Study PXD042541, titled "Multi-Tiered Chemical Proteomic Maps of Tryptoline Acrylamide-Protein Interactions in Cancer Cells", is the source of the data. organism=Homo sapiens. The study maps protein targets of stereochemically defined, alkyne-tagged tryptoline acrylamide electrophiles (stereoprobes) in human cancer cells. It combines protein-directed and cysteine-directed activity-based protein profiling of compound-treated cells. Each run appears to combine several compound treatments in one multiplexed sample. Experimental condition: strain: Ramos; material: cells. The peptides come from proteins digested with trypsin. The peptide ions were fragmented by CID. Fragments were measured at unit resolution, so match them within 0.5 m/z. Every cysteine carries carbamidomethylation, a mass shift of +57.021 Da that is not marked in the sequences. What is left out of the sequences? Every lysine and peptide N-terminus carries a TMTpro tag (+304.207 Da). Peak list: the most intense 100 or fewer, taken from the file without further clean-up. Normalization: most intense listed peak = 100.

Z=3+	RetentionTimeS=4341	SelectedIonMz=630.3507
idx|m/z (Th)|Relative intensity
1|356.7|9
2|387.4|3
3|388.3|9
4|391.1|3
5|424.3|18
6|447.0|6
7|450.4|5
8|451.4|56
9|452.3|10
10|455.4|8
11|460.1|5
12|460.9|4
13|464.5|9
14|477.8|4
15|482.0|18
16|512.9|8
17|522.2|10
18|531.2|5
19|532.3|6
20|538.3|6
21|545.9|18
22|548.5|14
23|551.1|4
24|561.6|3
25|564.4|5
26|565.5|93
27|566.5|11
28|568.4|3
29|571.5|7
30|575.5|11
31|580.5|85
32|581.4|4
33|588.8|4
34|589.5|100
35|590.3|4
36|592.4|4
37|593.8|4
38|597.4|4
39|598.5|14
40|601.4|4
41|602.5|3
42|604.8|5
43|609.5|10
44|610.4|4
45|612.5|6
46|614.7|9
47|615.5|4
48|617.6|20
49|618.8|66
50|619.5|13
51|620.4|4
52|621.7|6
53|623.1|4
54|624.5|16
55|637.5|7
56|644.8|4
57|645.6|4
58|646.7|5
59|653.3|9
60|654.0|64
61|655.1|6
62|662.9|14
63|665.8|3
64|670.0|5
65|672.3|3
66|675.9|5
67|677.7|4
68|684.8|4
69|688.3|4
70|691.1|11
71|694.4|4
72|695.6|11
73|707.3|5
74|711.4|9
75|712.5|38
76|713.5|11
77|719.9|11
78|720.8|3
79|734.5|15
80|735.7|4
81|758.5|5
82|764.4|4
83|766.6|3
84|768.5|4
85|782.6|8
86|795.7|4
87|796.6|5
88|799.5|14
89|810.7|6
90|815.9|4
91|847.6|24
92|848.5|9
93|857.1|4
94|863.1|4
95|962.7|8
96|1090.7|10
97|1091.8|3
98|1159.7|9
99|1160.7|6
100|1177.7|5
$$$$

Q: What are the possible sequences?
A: NLSDIDQSFNK
Match confidence: 0.99

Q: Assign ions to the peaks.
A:
* 451.4 = y(1)+
* 565.5 = y(2)+
* 712.5 = y(3)+
* 799.5 = y(4)+
* 464.5 = y(5)++
* 522.2 = y(6)++
* 532.3 = b(2)+
* 619.5 = b(3)+
* 734.5 = b(4)+
* 847.6 = b(5)+
* 424.3 = b(5)++
* 962.7 = b(6)+
* 482.0 = b(6)++
* 1090.7 = b(7)+
* 545.9 = b(7)++
* 1177.7 = b(8)+
* 589.5 = b(8)++
* 662.9 = b(9)++
* 719.9 = b(10)++
* 548.5 = y(2)-NH3+
* 695.6 = y(3)-NH3+
* 782.6 = y(4)-NH3+
* 601.4 = b(3)-H2O+
* 580.5 = b(8)-H2O++
* 654.0 = b(9)-H2O++
* 624.5 = precursor-H2O+++
* 452.3 = y(1)+ M+1
* 566.5 = y(2)+ M+1
* 620.4 = b(3)+ M+1
* 713.5 = y(3)+ M+1
* 735.7 = b(4)+ M+1
* 848.5 = b(5)+ M+1
* 1091.8 = b(7)+ M+1

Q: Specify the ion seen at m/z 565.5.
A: m/z 565.5 = y(2)+; the last 2 residues (NK), charge 1+.